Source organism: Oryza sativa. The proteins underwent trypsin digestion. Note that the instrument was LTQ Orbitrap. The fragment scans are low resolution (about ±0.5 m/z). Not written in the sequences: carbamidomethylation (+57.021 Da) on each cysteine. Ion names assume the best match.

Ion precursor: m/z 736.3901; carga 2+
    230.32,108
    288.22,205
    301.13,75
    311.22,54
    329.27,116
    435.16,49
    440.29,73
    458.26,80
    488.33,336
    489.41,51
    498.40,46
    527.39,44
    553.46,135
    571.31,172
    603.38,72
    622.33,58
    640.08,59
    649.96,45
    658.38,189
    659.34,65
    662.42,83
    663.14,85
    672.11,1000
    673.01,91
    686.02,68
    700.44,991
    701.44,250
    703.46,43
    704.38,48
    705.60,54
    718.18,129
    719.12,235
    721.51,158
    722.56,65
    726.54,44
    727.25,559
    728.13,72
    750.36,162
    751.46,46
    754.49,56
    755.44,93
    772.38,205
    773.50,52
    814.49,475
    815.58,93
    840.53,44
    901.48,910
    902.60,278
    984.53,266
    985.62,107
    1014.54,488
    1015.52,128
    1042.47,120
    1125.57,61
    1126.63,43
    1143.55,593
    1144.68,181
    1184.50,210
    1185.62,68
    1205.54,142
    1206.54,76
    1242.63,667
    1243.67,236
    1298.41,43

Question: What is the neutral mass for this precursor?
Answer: (m/z − 1.00728) × 2 = 1470.766 Da.

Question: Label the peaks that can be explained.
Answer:
mz,ion
230.32,b2
288.22,y2
301.13,a3
311.22,b3-H2O
329.27,b3
440.29,b4-H2O
458.26,b4
488.33,y4
489.41,y4 M+1
553.46,b5-H2O
571.31,b5
603.38,y5
658.38,b6
659.34,b6 M+1
686.02,y12++
700.44,y6
701.44,y6 M+1
727.25,p-H2O++
754.49,b7-H2O
755.44,b7-NH3
772.38,b7
773.50,b7 M+1
814.49,y7
815.58,y7 M+1
901.48,y8
902.60,y8 M+1
984.53,b9
985.62,b9 M+1
1014.54,y9
1015.52,y9 M+1
1125.57,y10-H2O
1143.55,y10
1144.68,y10 M+1
1184.50,b11
1185.62,b11 M+1
1242.63,y11
1243.67,y11 M+1

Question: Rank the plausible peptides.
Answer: TKVELSNPDAELR, probability 99%

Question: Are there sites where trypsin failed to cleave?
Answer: The number of missed sites is 1: after K2.

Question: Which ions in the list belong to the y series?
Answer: y2, y4, y5, y6, y7, y8, y9, y10, y11 and y12.